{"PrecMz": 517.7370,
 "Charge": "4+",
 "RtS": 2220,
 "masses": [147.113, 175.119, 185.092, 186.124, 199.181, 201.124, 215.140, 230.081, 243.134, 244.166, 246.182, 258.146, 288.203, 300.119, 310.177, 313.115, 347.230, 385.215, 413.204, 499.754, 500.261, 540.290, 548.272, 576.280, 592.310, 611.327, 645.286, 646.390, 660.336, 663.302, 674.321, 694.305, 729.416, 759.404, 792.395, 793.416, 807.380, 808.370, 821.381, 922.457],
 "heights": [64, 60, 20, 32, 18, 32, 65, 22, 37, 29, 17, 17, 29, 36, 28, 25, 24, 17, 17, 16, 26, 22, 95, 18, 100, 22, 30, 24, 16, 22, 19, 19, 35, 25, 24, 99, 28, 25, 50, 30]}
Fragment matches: 147.113 [y1], 258.146 [y2-NH3], 300.119 [internal PSD], 413.204 [internal PSDI], 540.290 [y4], 548.272 [y9^2+], 611.327 [y5], 645.286 [b6-H2O], 663.302 [b6]
Sequence: YPSDISYM(ox)PSYHAHQQK (prob. 0.90)
Modifications: oxidation on M8
Explained intensity: 24%
Protein's organism: Homo sapiens
Observed mass: 2066.919 Da
Order taken from the database: Y1-S6, Y7-M8, P9-H12, H14-Q16

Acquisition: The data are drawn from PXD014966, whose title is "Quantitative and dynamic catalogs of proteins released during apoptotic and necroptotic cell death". Taxonomy: Homo sapiens. Experimental condition: time: 3 h; method: label-free. The digest was prepared with trypsin. The experiment used HCD for fragmentation.